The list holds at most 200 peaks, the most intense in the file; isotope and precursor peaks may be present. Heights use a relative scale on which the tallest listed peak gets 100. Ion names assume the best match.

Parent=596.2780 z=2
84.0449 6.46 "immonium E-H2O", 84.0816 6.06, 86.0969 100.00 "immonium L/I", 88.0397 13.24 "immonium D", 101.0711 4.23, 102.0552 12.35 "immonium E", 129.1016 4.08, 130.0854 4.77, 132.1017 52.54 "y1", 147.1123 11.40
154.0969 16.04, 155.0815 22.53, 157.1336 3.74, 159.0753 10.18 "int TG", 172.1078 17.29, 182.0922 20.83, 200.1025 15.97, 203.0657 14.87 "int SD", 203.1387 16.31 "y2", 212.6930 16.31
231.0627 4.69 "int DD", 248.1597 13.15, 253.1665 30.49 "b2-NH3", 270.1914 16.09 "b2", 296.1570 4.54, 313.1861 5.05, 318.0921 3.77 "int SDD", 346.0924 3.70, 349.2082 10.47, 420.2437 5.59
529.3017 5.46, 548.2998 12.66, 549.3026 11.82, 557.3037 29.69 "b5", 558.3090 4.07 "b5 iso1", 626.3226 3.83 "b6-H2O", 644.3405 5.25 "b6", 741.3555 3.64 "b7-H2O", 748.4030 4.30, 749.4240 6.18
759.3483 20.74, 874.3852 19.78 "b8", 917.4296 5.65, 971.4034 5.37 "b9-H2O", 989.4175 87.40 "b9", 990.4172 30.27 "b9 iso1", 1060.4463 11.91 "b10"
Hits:
1) IRTGESDDDAL (very high)
PTMs: none
Molecular formula: C47H78N14O22
Calculated monoisotopic mass: 1190.5415 Da
Backbone bonds with an ion: 6 of 10
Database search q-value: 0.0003
Protein match: Nitrogen regulatory protein P-II (SAMN04488557_3300, A0A1I7NSQ5)
Protein positions: 102-112
Measured neutral mass: 1190.541 Da
Residues whose order the peaks leave open: I1-R2, T3-E5
Looks chimeric with: QALETVGAATTK, 2+, precursor 595.32. Ions: y1 147.1123, b2 200.1025, y2 248.1597, b3 313.1861, y3 349.2082, y4 420.2437, y6 548.2998

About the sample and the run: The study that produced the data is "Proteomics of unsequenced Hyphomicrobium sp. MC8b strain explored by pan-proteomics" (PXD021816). Species sampled: Hyphomicrobium sp. MC8b. The protein sample was treated with trypsin for digestion. Acquisition instrument: Q Exactive HF.